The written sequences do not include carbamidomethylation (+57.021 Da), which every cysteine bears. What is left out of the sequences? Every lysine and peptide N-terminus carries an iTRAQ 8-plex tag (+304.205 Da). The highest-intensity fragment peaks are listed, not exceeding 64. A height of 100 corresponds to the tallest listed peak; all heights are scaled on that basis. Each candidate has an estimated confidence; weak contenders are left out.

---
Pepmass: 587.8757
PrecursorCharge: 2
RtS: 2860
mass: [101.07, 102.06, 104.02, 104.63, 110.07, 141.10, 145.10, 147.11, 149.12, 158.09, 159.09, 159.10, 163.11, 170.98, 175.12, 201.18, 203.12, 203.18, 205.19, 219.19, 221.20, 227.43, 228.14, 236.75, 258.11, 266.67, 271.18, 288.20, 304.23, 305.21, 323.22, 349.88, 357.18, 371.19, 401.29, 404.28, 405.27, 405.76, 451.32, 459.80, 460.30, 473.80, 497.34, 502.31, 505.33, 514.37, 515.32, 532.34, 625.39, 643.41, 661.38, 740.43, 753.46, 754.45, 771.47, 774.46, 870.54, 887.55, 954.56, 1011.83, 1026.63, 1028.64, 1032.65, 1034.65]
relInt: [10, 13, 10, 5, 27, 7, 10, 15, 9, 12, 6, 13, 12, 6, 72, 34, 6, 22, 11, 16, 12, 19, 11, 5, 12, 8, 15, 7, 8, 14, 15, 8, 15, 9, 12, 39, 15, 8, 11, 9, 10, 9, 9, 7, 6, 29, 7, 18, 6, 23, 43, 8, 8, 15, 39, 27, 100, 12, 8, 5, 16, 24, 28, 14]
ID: VQELLLR - very strong, 99%
Precursor mass error: -1.7 ppm; Explained intensity: 42%; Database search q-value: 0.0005
Fragment assignments: Q immonium = 101.07, E immonium = 102.06, y1-NH3 = 158.09, y1 = 175.12, internal QE = 258.11, y2-NH3 = 271.18, y2 = 288.20, cleaved tag = 305.21, internal QEL = 371.19, y3 = 401.29, b1 = 404.28, y4-NH3 = 497.34, y4 = 514.37, b2 = 532.34, y5 = 643.41, b3 = 661.38, y6-H2O = 753.46, y6-NH3 = 754.45, y6 = 771.47, b4 = 774.46, b5 = 887.55

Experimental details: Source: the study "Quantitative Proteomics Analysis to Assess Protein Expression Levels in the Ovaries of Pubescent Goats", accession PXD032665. Sample: Capra hircus. Sample conditions: strain: Anhui white goat; material: ovary; itraq mix: prepubertal and pubertal ovaries. The digest was prepared with trypsin. Data were collected on Q Exactive HF.